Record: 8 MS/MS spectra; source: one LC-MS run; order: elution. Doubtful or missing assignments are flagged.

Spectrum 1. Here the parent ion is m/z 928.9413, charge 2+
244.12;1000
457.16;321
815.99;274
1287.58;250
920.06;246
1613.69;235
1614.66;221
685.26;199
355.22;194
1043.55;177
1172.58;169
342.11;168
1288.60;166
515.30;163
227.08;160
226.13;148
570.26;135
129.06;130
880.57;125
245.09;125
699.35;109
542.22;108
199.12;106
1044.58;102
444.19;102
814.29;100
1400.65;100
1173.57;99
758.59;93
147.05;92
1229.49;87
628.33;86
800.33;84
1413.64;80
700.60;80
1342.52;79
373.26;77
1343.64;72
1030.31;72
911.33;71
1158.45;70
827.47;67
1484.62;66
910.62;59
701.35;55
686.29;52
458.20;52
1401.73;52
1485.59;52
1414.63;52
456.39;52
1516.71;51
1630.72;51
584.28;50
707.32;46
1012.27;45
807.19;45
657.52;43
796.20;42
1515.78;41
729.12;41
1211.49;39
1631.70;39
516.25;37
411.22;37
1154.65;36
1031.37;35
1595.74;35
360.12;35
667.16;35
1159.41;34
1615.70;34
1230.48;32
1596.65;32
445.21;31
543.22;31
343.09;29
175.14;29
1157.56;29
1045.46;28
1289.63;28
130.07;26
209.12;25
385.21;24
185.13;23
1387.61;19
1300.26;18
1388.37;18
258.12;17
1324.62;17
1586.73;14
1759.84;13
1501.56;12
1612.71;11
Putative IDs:
#1 PEDDLDESEKALAAEPK (confidence 99%)
Calculated mass: 1855.8687 Da
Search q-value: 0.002
Measured neutral mass: 1855.868 Da
Stretches of unproven order: S8-E9
Assigned peaks: 147.05 -> y1 +K, 244.12 -> y2 +P, 373.26 -> y3 +E, 444.19 -> y4 +A, 515.30 -> y5 +A, 628.33 -> y6 +L, 699.35 -> y7 +A, 827.47 -> y8 +K, 1043.55 -> y10 +SE, 1172.58 -> y11 +E, 1287.58 -> y12 +D, 1400.65 -> y13 +L, 1515.78 -> y14 +D, 758.59 -> y14^2+, 1630.72 -> y15 +D, 815.99 -> y15^2+, 1759.84 -> y16 +E, 880.57 -> y16^2+, 227.08 -> b2 +PE, 342.11 -> b3 +D, 457.16 -> b4 +D, 570.26 -> b5 +L, 685.26 -> b6 +D, 814.29 -> b7 +E, 1030.31 -> b9 +SE, 1158.45 -> b10 +K, 1229.49 -> b11 +A, 1342.52 -> b12 +L, 1413.64 -> b13 +A, 707.32 -> b13^2+, 1484.62 -> b14 +A, 1613.69 -> b15 +E, 129.06 -> y1-H2O, 226.13 -> y2-H2O, 355.22 -> y3-H2O, 1154.65 -> y11-H2O, 1612.71 -> y15-H2O, 209.12 -> b2-H2O, 667.16 -> b6-H2O, 796.20 -> b7-H2O, 1012.27 -> b9-H2O, 1211.49 -> b11-H2O, 1324.62 -> b12-H2O, 1595.74 -> b15-H2O, 199.12 -> a2, 542.22 -> a5, 920.06 -> p-H2O^2+, 445.21 -> y4 13C, 458.20 -> b4 13C, 516.25 -> y5 13C, 686.29 -> b6 13C, 1031.37 -> b9 13C, 1044.58 -> y10 13C, 1159.41 -> b10 13C, 1173.57 -> y11 13C, 1230.48 -> b11 13C, 1288.60 -> y12 13C, 1343.64 -> b12 13C, 1401.73 -> y13 13C, 1414.63 -> b13 13C, 1485.59 -> b14 13C, 1614.66 -> b15 13C, 1631.70 -> y15 13C

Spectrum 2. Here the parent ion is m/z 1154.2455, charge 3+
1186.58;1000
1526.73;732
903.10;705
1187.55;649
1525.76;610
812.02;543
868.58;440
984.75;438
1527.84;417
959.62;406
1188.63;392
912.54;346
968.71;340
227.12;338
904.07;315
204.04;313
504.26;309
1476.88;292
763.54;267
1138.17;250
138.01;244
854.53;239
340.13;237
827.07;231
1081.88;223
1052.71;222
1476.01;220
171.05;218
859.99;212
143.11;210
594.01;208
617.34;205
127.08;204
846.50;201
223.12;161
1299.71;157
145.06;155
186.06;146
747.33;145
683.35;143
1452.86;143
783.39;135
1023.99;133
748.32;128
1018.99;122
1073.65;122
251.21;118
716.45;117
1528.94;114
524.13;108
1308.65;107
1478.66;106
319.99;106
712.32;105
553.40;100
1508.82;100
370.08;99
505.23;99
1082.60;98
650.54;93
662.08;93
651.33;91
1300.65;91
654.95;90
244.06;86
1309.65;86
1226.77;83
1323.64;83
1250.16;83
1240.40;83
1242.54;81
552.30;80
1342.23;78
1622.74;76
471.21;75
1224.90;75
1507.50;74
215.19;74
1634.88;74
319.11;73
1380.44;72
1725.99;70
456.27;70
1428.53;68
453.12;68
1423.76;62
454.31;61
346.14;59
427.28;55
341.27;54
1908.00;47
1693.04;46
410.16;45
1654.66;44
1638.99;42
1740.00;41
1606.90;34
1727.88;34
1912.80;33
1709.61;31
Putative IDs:
#1 AVLGNKEHQSEN(+0.98)GQEISLPELPSGQTVIGQDGK (confidence 85%)
#2 AVLGN(+0.98)KEHQSENGQEISLPELPSGQTVIGQDGK (confidence 10%)
Calculated mass: 3459.7118 Da
Measured neutral mass: 3459.715 Da
Stretches of unproven order: A1-V2, L3-E7, H8-Q9, S10-N12, P22-T26, G29-Q30, G32-K33
Assigned peaks for the leading candidate: 204.04 -> y2 +GK, 319.11 -> y3 +D, 504.26 -> y5 +GQ, 617.34 -> y6 +I, 716.45 -> y7 +V, 1186.58 -> y12, 594.01 -> y12^2+, 1299.71 -> y13 +L, 650.54 -> y13^2+, 1428.53 -> y14 +E, 1525.76 -> y15 +P, 763.54 -> y15^2+, 1638.99 -> y16 +L, 1725.99 -> y17 +S, 984.75 -> y19^2+ +EI, 1242.54 -> y24^2+, 171.05 -> b2 +AV, 712.32 -> b7, 1308.65 -> b12, 654.95 -> b12^2+, 683.35 -> b13^2+ +G, 747.33 -> b14^2+ +Q, 1622.74 -> b15 +E, 812.02 -> b15^2+, 868.58 -> b16^2+ +I, 968.71 -> b18^2+ +SL, 1081.88 -> b20^2+ +PE, 1138.17 -> b21^2+ +L, 186.06 -> y2-H2O, 1508.82 -> y15-NH3, 854.53 -> y17-H2O^2+, 903.10 -> b17-H2O^2+, 143.11 -> a2, 427.28 -> a5, 959.62 -> b18-H2O^2+ or b9-H2O, 505.23 -> y5 13C, 1187.55 -> y12 13C, 1300.65 -> y13 13C, 1309.65 -> b12 13C

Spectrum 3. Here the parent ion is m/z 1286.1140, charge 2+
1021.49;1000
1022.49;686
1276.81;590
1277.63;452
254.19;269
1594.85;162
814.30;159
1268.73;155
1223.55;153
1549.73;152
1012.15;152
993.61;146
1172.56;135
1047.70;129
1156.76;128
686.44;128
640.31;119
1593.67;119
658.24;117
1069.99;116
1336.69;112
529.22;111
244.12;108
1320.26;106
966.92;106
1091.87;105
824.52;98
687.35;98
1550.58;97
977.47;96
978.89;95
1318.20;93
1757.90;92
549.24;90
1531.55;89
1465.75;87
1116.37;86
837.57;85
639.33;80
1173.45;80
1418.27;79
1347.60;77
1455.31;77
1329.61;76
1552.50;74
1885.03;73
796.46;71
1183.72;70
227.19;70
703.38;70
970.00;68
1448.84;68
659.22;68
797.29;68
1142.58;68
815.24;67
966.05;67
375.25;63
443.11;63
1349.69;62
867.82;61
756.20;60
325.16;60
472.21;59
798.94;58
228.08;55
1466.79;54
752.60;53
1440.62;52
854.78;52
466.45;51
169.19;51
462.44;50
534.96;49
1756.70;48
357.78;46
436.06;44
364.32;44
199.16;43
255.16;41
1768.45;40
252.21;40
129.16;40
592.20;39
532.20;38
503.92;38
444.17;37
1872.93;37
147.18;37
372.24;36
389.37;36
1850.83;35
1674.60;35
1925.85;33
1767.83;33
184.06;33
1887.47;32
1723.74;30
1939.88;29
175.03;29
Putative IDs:
#1 EGFTNHQYQELSDPATLTYVTR at M+1 (confidence 99%)
Calculated mass: 2569.2085 Da
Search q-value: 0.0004
Measured neutral mass: 2570.213 Da (M+1 peak)
Stretches of unproven order: E1-N5, S12-D13, P14-L17, T18-Y19, V20-T21
Assigned peaks: 175.03 -> y1 +R, 375.25 -> y3 +VT, 639.33 -> y5 +TY, 1021.49 -> y9, 1223.55 -> y11 +SD, 1336.69 -> y12 +L, 1465.75 -> y13 +E, 1593.67 -> y14 +Q, 1756.70 -> y15 +Y, 1885.03 -> y16 +Q, 549.24 -> b5, 686.44 -> b6 +H, 814.30 -> b7 +Q, 977.47 -> b8 +Y, 1347.60 -> b11 +QEL, 1549.73 -> b13 +SD, 532.20 -> b5-NH3, 1329.61 -> b11-H2O, 1531.55 -> b13-H2O, 658.24 -> a6, 1276.81 -> p-H2O^2+, 815.24 -> b7 13C, 1022.49 -> y9 13C, 1466.79 -> y13 13C, 1550.58 -> b13 13C

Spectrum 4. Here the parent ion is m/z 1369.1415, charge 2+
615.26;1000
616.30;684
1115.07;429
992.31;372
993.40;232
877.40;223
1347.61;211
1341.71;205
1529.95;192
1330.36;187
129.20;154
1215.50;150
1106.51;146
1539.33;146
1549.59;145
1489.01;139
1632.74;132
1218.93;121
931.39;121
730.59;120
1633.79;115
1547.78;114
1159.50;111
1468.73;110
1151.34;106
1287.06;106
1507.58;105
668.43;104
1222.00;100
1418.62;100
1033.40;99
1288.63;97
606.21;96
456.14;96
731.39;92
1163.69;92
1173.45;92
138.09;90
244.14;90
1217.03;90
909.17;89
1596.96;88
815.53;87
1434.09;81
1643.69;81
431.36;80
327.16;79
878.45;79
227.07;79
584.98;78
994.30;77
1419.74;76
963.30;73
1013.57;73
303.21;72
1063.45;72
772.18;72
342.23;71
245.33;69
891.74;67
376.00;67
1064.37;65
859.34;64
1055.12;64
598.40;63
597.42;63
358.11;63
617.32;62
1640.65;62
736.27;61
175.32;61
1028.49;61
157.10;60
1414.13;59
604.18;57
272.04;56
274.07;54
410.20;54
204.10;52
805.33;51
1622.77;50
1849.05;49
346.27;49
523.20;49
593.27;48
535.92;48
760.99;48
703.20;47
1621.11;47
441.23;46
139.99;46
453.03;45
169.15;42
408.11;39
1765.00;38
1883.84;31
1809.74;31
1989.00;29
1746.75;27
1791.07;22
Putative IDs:
#1 KVVEETEDMEQAELIDFDPSQQR at M+1 (confidence 90%)
#2 KVVEETEDMEQ(+0.98)AELIDFDPSQQR (confidence 5%)
Calculated mass: 2735.2596 Da
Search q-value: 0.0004
Species: Xenopus laevis
Measured neutral mass: 2736.268 Da (M+1 peak)
Stretches of unproven order: K1-V3, E5-E7, D8-Q11, E13-I15, P19-S20
Assigned peaks for the leading candidate: 175.32 -> y1 +R, 303.21 -> y2 +Q, 431.36 -> y3 +Q, 615.26 -> y5 +PS, 730.59 -> y6 +D, 877.40 -> y7 +F, 992.31 -> y8 +D, 1347.61 -> y11 +ELI, 1418.62 -> y12 +A, 327.16 -> b3 +KVV, 456.14 -> b4 +E, 815.53 -> b7 +ETE, 157.10 -> y1-H2O, 597.42 -> y5-H2O, 598.40 -> y5-NH3, 859.34 -> y7-H2O, 668.43 -> b6-H2O, 1173.45 -> b10-NH3, 1989.00 -> b17-H2O, 1033.40 -> a9, 878.45 -> y7 13C, 993.40 -> y8 13C, 1419.74 -> y12 13C

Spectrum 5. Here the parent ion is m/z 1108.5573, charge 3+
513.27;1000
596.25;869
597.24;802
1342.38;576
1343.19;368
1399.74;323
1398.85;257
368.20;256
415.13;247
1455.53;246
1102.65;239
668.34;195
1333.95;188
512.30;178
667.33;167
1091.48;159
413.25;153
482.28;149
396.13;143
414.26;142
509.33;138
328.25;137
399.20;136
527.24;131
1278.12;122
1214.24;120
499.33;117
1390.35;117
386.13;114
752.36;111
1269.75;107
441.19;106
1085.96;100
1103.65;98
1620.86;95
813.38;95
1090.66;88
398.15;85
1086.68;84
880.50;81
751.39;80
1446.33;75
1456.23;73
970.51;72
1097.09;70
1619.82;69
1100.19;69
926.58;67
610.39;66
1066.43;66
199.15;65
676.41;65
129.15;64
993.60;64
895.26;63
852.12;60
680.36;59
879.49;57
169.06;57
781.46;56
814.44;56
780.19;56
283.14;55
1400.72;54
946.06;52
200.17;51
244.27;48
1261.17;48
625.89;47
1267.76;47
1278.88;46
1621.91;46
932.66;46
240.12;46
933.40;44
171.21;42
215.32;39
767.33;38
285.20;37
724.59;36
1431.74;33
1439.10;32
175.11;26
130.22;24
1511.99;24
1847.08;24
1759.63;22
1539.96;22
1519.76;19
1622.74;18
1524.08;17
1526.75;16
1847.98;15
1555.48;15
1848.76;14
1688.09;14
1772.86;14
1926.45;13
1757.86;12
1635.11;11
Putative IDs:
#1 EGGGLLIGAQAWHWSYSNKQNVLHNFPGNK at M+1 (confidence 99%)
Calculated mass: 3321.6432 Da
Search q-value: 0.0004
Species: Xenopus laevis
Measured neutral mass: 3322.650 Da (M+1 peak)
Stretches of unproven order: E1-G4, G8-A9, A11-W12, H13-W14, Y16-K19, Q20-N21, N25-F26, P27-K30
Assigned peaks: 415.13 -> y4, 676.41 -> y6 +NF, 813.38 -> y7 +H, 926.58 -> y8 +L, 513.27 -> y9^2+ +V, 1267.76 -> y11 +QN, 880.50 -> y15^2+, 1847.08 -> y16 +S, 1085.96 -> y18^2+ +HW, 1214.24 -> y20^2+ +AW, 1278.12 -> y21^2+ +Q, 1342.38 -> y23^2+ +GA, 895.26 -> y23^3+, 1398.85 -> y24^2+ +I, 1455.53 -> y25^2+ +L, 1511.99 -> y26^2+ +L, 527.24 -> b6, 129.15 -> y1-H2O, 398.15 -> y4-NH3, 169.06 -> b2-H2O, 283.14 -> b4-H2O, 396.13 -> b5-H2O, 509.33 -> b6-H2O, 879.49 -> b10-NH3, 386.13 -> a5, 499.33 -> a6, 814.44 -> y7 13C, 1847.98 -> y16 13C

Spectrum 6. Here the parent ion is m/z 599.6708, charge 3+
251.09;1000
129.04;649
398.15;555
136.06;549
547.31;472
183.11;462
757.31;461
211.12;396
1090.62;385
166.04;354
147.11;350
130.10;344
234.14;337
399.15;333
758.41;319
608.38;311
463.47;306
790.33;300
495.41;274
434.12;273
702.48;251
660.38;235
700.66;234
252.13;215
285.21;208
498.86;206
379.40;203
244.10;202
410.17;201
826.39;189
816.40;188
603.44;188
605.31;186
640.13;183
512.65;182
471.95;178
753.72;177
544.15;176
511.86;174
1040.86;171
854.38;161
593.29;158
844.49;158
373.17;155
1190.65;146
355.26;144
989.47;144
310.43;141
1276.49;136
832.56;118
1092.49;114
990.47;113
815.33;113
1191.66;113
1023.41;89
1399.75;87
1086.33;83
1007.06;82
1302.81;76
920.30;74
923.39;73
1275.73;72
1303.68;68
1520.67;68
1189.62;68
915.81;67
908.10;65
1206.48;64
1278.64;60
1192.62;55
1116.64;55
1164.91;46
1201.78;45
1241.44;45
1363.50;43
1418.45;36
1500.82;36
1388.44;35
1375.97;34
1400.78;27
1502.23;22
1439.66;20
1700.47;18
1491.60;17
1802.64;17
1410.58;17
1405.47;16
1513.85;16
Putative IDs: unassigned
Measured neutral mass: 1795.991 Da

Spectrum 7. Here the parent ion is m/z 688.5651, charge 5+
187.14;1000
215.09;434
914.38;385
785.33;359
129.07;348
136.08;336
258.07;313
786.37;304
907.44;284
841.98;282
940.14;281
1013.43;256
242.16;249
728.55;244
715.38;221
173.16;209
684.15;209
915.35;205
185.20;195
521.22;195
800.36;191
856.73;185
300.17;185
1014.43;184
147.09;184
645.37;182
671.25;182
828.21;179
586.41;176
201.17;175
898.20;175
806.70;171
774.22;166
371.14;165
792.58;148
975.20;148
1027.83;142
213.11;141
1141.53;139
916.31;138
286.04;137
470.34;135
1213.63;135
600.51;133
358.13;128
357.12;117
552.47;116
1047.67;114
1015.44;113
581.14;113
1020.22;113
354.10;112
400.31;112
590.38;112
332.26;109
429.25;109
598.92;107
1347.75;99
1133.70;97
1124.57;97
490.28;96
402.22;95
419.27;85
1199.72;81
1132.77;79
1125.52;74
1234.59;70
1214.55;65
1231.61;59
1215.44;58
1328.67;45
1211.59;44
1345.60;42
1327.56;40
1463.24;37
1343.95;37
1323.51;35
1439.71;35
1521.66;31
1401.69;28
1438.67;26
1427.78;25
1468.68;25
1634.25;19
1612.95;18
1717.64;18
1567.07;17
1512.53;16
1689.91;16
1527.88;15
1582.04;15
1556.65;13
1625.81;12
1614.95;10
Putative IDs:
#1 TLAAIKEQSGDVKEAASILQELQVETYGSMVK at M+2 (confidence 95%)
Calculated mass: 3435.7807 Da
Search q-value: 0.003
Measured neutral mass: 3437.789 Da (M+2 peak)
Stretches of unproven order: T1-L2, E7-V12, E14-A16, S17-I18, L19-E21, G28-V31
Assigned peaks: 147.09 -> y1 +K, 521.22 -> y5, 684.15 -> y6 +Y, 785.33 -> y7 +T, 914.38 -> y8 +E, 1013.43 -> y9 +V, 1141.53 -> y10 +Q, 215.09 -> b2 +TL, 286.04 -> b3 +A, 357.12 -> b4 +A, 470.34 -> b5 +I, 300.17 -> b6^2+ +K, 1213.63 -> b12, 671.25 -> b13^2+ +K, 1612.95 -> b16 +EAA, 907.44 -> b18^2+ +SI, 728.55 -> b21^3+ +LQE, 129.07 -> y1-H2O, 1124.57 -> y10-NH3, 975.20 -> y18-H2O^2+, 1521.66 -> b29-H2O^2+, 187.14 -> a2, 258.07 -> a3, 1027.83 -> b20^2+ or y28^3+, 136.08 -> Y immonium, 915.35 -> y8 13C, 1014.43 -> y9 13C, 1125.52 -> y10-NH3 13C, 1214.55 -> b12 13C

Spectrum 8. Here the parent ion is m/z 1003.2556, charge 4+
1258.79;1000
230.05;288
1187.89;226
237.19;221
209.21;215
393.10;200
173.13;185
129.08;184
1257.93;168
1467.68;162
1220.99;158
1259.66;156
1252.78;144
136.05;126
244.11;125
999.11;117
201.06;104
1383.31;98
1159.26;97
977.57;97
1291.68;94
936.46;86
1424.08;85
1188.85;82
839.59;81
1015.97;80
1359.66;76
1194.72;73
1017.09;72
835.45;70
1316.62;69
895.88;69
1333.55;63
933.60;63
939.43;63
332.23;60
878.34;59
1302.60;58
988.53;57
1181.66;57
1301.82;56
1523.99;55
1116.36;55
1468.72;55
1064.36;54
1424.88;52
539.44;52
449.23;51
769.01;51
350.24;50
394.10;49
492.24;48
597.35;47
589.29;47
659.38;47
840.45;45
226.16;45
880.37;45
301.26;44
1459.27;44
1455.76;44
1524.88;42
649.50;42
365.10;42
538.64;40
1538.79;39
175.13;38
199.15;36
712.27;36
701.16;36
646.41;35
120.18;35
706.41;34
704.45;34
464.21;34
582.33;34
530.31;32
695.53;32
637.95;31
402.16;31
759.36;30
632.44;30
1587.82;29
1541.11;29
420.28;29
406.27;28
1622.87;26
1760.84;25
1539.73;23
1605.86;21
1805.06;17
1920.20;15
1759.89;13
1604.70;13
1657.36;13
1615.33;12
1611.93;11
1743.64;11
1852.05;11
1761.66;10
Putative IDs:
#1 HVLVSLGEKLSEDEVETLLSAHEDANGSINYEELIR at M+1 (confidence 95%)
#2 HVLVSLGEKLSEDEVETLLSAHEDAN(+0.98)GSINYEELIR (confidence 5%)
Calculated mass: 4007.9964 Da
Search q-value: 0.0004
Species: Xenopus laevis
Measured neutral mass: 4008.993 Da (M+1 peak)
Stretches of unproven order: S5-L6, E12-D13, V15-L18, L19-A21, D24-N26, G27-I29, N30-Y31
Assigned peaks for the leading candidate: 175.13 -> y1 +R, 201.06 -> y3^2+ +LI, 530.31 -> y4 +E, 659.38 -> y5 +E, 936.46 -> y7 +NY, 597.35 -> y10^2+ +GSI, 1622.87 -> y14, 1759.89 -> y15 +H, 880.37 -> y15^2+, 1015.97 -> y18^2+ +LSA, 1301.82 -> y23^2+, 1424.08 -> y25^2+ +ED, 1467.68 -> y26^2+ +S, 1523.99 -> y27^2+ +L, 1587.82 -> y28^2+ +K, 1220.99 -> y33^3+, 1291.68 -> y35^3+ +VL, 237.19 -> b2 +HV, 350.24 -> b3 +L, 449.23 -> b4 +V, 649.50 -> b6 +SL, 706.41 -> b7 +G, 835.45 -> b8 +E, 582.33 -> b11^2+ +KLS, 704.45 -> b13^2+ +ED, 769.01 -> b14^2+ +E, 1258.79 -> b23^2+, 839.59 -> b23^3+, 332.23 -> b3-H2O, 209.21 -> a2, 1187.89 -> y21^2+ or y32^3+, 136.05 -> Y immonium

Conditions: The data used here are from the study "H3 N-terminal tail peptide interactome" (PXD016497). Species: Xenopus laevis. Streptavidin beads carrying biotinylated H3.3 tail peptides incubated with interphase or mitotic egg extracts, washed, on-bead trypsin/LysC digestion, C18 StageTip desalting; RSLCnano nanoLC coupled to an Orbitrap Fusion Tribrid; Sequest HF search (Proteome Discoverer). Sample details: material: egg extract; extract: biotinylated H3.3 N-terminal tail peptide pull-down, streptavidin beads. Protease: trypsin. Which fragmentation method? HCD. Expect fragment mass errors of up to 0.5 m/z.